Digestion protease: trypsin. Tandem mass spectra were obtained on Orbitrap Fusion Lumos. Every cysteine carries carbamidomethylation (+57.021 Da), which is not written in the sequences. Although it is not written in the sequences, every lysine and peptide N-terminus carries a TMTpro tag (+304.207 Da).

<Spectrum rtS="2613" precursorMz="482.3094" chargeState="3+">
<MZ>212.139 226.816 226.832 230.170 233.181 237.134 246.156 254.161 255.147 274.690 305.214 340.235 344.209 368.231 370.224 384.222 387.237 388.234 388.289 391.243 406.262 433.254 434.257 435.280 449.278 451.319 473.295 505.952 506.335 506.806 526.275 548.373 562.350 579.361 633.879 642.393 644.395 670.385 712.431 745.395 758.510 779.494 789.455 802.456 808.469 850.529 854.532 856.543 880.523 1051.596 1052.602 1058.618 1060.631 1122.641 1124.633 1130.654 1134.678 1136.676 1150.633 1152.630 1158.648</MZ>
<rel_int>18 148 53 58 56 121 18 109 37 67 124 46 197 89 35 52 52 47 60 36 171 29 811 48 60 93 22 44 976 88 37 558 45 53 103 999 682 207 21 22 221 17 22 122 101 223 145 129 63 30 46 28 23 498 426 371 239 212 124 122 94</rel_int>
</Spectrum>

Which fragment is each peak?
{"506.335": "y6++", "434.257": "b1", "548.373": "y2", "758.510": "y4", "670.385": "b3-NH3", "344.209": "b3++", "406.262": "a1", "305.214": "whole tag", "451.319": "y1", "274.690": "y2++", "880.523": "b5-NH3", "449.278": "b5++", "384.222": "b4-NH3++"}

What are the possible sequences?
EPRPLPK (85%)

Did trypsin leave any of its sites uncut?
No missed sites.

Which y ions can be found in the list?
y1, y2, y4 and y6.